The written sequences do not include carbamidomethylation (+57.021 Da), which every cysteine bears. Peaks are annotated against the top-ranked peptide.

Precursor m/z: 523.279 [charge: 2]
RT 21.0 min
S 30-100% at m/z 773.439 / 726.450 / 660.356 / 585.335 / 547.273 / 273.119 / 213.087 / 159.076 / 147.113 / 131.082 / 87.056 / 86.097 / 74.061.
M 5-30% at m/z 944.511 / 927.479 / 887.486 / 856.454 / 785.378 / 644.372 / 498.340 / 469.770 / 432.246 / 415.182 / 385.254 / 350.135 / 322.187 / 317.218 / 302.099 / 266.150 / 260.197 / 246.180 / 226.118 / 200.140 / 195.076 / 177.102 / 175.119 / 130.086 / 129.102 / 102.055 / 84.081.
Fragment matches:
y1	147.113
y2	246.180
y3	317.218
y4	432.246
y5	547.273
y6	660.356
y7	773.439
y8	887.486
y9	944.511
b2	159.076
b3	273.119
y1-H2O	129.102
y1-NH3	130.086
y9-NH3	927.479
a1	74.061
a2	131.082
int(DDA)	302.099
int(LDDA)	415.182
imm. K-NH3	84.081
imm. L/I	86.097
imm. N	87.056
Rank 1: TGNLLDDAVK
How sure: 0.99
Mods: none | Formula: C44H76N12O17 | Monoisotopic mass: 1044.5451 Da | Backbone bonds with an ion: 9 of 9 | Protein: Growth arrest-specific protein 2 (GAS2, O43903) | Location: 198-207 | Taxon: Homo sapiens | Observed mass: 1044.543 Da | Order not fixed by the main ion series: none

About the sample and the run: In terms of species, the sample is from Homo sapiens. The sample: run type: fraction series; strain: Hep3B; material: cells; health: hepatocellular carcinoma; method: Q Exactive, data-dependent LC-MS/MS; fraction: fraction 22. The data were collected using HCD fragmentation.